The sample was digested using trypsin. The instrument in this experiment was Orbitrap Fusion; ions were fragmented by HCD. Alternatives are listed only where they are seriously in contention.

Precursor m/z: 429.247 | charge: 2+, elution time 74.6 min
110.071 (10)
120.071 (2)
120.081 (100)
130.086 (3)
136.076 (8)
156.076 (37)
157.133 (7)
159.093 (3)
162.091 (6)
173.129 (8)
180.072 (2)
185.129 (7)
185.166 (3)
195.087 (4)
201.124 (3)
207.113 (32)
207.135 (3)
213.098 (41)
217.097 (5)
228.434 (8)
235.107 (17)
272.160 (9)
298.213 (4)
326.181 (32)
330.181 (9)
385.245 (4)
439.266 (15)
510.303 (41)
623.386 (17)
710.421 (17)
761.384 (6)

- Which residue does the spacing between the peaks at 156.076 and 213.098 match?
  The residue mass of glycine (G) is 57.021, which matches the gap of 57.022.

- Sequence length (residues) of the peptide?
  The peptide has 8 residues.

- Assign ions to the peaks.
  y1 156.076, y2 213.098, y3 326.181, y4 439.266, y5 510.303, y6 623.386, y7 710.421, b2 235.107, y2-H2O 195.087, b2-H2O 217.097, b3-H2O 330.181, a2 207.113, internal IA-CO 157.133, internal SI-CO 173.129, internal IA 185.129, internal SI 201.124, internal SIA 272.160, internal IAI 298.213, internal SIAI 385.245, H immonium 110.071, F immonium 120.081

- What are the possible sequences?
  FSIAILGH
Match probability: 0.99